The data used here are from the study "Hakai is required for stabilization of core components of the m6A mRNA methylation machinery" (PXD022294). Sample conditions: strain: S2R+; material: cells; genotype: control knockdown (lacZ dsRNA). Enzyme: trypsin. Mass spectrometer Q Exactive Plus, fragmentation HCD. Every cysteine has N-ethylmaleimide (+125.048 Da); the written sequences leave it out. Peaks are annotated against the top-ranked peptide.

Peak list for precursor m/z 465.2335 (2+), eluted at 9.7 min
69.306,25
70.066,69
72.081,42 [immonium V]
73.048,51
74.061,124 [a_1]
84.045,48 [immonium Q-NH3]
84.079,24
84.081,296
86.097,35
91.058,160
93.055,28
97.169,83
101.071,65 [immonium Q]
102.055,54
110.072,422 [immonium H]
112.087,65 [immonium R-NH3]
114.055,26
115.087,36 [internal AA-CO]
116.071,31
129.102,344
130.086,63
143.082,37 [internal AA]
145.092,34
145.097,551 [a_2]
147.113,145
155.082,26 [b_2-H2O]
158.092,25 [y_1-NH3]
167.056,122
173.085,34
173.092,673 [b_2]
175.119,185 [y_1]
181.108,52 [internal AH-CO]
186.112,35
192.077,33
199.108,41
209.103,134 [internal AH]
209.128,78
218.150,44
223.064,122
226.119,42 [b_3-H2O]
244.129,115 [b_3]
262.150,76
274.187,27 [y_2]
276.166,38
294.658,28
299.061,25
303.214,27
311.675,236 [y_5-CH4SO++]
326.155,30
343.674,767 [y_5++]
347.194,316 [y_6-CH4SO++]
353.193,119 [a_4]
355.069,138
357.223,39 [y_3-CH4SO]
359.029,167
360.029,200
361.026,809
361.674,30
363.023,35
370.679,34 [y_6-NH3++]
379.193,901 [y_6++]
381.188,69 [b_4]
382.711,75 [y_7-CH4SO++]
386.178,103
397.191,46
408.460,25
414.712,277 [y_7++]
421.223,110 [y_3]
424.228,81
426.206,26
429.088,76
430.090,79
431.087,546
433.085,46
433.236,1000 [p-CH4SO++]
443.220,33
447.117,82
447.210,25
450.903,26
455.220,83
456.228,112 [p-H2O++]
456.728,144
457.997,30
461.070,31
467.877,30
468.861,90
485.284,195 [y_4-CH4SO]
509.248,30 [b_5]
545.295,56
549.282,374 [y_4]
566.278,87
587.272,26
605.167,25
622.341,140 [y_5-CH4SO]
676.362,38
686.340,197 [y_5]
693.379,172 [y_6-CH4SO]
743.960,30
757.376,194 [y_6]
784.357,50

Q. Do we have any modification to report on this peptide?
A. Yes, this peptide carries oxidation on M6.

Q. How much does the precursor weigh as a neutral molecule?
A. First m/z − 1.00728, then × 2: 928.452 Da.

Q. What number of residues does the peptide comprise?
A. It has 8 residues.

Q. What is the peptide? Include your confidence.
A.
  TAAHQM(ox)VR, firm

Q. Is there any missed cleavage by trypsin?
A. Zero missed sites.

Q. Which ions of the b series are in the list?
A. b2, b3, b4 and b5.